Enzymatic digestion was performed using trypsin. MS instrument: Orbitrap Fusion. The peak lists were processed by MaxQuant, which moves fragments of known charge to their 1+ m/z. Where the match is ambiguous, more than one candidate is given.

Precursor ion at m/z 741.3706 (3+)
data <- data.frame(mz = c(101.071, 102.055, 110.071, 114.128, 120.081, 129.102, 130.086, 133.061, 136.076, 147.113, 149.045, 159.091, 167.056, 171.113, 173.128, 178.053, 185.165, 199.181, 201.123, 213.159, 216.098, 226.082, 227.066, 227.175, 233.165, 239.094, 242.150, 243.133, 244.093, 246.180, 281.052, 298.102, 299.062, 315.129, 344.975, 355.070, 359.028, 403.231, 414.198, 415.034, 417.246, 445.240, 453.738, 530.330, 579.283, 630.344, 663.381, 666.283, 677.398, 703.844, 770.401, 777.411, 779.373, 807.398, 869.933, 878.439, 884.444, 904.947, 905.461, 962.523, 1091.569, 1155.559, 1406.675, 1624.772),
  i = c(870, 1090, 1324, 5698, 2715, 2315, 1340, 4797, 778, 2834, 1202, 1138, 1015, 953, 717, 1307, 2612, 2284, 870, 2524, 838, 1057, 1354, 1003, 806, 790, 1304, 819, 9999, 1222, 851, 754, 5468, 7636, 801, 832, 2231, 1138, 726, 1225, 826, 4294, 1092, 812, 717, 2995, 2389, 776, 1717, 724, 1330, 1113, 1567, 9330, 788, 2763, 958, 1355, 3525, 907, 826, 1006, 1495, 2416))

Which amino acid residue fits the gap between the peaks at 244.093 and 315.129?
The gap is 71.036, which matches alanine (A), residue mass 71.037.

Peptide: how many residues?
Length: 21 residues.

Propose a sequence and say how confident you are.
1. DQAVALFAGEEEGKFPASEVK (confidence 99%)

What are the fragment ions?
101.071	Imm-Q
102.055	Imm-E
120.081	Imm-F
129.102	y1-H2O
130.086	y1-NH3
147.113	y1
216.098	a2
226.082	b2-H2O
227.066	b2-NH3
242.150	internal AVA
244.093	b2
246.180	y2
298.102	b3-NH3
315.129	b3
403.231	internal ALFA
414.198	b4
630.344	y6
703.844	y13^2
777.411	y7
904.947	y17^2
962.523	y9
1091.569	y10
1406.675	y13
1624.772	y15

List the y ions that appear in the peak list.
y1, y2, y6, y7, y9, y10, y13, y15 and y17.

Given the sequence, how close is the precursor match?
Theoretical m/z 741.3707; mass error -0.1 ppm.